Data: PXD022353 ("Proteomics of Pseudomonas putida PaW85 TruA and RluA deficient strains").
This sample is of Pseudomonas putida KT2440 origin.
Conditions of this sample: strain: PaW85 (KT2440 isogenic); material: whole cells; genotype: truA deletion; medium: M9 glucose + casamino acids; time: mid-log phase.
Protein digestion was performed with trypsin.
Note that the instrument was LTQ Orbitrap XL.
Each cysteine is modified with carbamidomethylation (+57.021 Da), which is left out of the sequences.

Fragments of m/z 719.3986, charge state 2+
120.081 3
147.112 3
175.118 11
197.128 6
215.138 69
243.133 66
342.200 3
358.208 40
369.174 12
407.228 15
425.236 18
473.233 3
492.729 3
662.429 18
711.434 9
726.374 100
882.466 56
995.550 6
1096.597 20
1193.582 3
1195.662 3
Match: EIVTLGVPGVDPNK - very high
Calculated monoisotopic mass: 1436.7875 Da
Matched intensity: 87%
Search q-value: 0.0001
From protein: tRNA uridine(34) hydroxylase (trhO, Q88M17)
Residues: 95-108
Observed mass: 1436.783 Da
Peak assignments: 726.374 -> y7, 215.138 -> a2, 243.133 -> b2, 882.466 -> y9, 358.208 -> y3, 1096.597 -> y11, 425.236 -> b4-H2O, 369.174 -> int(PGVD), 995.550 -> y10, 197.128 -> int(VP), 342.200 -> b3, 473.233 -> y4, 1195.662 -> y12, 147.112 -> y1